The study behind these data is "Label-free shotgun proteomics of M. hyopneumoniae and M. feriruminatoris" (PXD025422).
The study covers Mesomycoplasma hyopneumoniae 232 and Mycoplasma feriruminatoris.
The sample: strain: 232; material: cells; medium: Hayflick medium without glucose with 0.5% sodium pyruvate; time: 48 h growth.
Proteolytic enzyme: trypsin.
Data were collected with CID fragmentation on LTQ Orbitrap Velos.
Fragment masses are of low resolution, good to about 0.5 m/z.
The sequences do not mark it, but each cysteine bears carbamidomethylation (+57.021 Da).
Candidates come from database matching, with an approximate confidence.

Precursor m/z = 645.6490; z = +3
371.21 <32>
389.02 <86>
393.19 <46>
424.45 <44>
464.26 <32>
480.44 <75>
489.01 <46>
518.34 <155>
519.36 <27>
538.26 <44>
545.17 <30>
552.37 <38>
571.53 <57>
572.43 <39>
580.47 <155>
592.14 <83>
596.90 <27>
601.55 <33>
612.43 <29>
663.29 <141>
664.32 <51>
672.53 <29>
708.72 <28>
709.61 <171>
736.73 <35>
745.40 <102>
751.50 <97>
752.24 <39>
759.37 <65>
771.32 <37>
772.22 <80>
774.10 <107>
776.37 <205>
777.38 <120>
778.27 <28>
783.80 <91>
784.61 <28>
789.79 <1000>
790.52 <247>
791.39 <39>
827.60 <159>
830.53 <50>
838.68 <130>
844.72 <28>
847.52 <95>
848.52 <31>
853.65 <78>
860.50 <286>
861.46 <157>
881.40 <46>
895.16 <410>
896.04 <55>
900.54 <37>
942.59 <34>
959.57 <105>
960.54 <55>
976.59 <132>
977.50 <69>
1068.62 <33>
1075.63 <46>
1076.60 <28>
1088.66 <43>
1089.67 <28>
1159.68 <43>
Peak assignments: 518.34 [y4+], 745.40 [y6+], 860.50 [y7+], 959.57 [y8+], 1088.66 [y9+], 1159.68 [y10+], 580.47 [y10++], 672.53 [y12++], 853.65 [y15++], 393.19 [b3+], 464.26 [b4+], 592.14 [b5+], 663.29 [b6+], 776.37 [b7+], 847.52 [b8+], 976.59 [b9+], 1075.63 [b10+], 538.26 [b10++], 709.61 [b13++], 774.10 [b14++], 838.68 [b15++], 895.16 [b16++], 371.21 [y3-H2O+], 759.37 [b7-NH3+], 519.36 [y4+ isotope], 664.32 [b6+ isotope], 777.38 [b7+ isotope], 848.52 [b8+ isotope], 861.46 [y7+ isotope], 960.54 [y8+ isotope], 977.50 [b9+ isotope], 1076.60 [b10+ isotope], 1089.67 [y9+ isotope]
Plausible peptides:
#1 NDYAQAIAEVDNIEEIK [confident]
Formula: C83H131N21O32 | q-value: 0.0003 | Protein match: Uncharacterized protein (mhp313, Q600Z0) | Taxon: Mesomycoplasma hyopneumoniae